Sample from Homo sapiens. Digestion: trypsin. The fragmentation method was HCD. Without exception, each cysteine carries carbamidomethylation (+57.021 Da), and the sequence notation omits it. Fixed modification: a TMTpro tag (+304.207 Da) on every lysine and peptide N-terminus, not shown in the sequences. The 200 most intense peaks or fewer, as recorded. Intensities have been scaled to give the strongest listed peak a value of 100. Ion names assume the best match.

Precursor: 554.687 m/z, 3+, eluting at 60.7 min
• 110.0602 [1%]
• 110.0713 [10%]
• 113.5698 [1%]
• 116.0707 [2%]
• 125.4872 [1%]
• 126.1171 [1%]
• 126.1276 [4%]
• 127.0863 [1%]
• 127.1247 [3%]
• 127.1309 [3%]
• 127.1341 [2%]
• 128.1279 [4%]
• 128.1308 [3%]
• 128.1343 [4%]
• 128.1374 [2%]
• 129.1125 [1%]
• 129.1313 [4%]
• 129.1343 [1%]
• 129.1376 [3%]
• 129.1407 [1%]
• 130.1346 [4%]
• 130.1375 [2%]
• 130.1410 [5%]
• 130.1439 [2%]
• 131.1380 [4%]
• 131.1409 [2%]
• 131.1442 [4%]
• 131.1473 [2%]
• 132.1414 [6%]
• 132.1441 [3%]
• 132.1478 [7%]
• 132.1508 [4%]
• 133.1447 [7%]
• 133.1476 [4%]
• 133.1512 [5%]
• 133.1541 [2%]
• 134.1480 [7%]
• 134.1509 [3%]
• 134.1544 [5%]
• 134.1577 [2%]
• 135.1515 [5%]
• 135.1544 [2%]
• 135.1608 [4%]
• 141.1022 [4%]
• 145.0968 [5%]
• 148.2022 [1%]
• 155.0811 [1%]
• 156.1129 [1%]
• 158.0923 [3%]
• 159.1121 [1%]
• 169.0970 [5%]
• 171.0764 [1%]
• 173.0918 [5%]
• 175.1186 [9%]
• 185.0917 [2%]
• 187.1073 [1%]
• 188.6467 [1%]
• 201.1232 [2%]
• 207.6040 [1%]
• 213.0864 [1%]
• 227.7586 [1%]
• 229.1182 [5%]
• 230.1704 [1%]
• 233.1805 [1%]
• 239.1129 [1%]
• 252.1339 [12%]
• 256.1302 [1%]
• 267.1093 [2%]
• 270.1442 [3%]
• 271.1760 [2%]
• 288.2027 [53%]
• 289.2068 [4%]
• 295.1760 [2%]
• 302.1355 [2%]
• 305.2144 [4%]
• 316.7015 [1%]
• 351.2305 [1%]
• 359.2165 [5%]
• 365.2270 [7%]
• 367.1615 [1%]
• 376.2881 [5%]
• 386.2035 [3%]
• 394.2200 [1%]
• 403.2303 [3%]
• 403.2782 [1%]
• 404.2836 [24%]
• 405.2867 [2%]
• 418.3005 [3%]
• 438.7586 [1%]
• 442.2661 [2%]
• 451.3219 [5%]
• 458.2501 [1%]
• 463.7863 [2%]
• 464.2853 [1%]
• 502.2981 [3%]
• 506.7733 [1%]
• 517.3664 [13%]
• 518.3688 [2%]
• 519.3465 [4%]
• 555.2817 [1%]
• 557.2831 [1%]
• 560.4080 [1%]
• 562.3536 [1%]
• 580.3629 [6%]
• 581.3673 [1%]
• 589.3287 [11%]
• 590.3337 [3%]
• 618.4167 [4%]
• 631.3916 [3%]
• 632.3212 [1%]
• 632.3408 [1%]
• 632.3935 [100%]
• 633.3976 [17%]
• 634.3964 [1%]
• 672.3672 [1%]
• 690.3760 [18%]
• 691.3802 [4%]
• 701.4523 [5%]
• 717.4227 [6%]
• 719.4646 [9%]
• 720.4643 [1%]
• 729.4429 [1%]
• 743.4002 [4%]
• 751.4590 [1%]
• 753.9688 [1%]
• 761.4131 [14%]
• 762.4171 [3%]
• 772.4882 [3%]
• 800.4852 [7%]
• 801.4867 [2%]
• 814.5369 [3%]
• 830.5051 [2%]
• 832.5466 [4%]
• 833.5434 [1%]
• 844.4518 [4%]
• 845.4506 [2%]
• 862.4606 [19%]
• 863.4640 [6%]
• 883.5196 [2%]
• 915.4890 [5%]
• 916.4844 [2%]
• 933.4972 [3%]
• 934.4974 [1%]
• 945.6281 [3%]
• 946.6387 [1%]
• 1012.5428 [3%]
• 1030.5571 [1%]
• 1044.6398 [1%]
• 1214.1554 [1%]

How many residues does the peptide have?
A total of 9 residues.

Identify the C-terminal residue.
Lysine (K)

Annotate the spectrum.
451.3219 y1 +K
580.3629 y2 +E
717.4227 y3 +H
359.2165 y3++
830.5051 y4 +I
1044.6398 y6 +TI
418.3005 b1 +I
519.3465 b2 +T
618.4167 b3 +V
719.4646 b4 +T
832.5466 b5 +I
945.6281 b6 +I
562.3536 y2-H2O
463.7863 y5-NH3++
701.4523 b4-H2O
814.5369 b5-H2O
110.0713 imm H
305.2144 tag ion
126.1171 reporter
126.1276 reporter
127.1247 reporter
127.1309 reporter
127.1341 reporter
128.1279 reporter
128.1308 reporter
128.1343 reporter
128.1374 reporter
129.1313 reporter
129.1343 reporter
129.1376 reporter
129.1407 reporter
130.1346 reporter
130.1375 reporter
130.1410 reporter
130.1439 reporter
131.1380 reporter
131.1409 reporter
131.1442 reporter
131.1473 reporter
132.1414 reporter
132.1441 reporter
132.1478 reporter
132.1508 reporter
133.1447 reporter
133.1476 reporter
133.1512 reporter
133.1541 reporter
134.1480 reporter
134.1509 reporter
134.1544 reporter
134.1577 reporter
135.1515 reporter
135.1544 reporter
135.1608 reporter
464.2853 y5-NH3++ 13C
581.3673 y2 13C
720.4643 b4 13C
833.5434 b5 13C
946.6387 b6 13C

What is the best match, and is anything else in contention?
{"ITVTIIHEK": "secure"}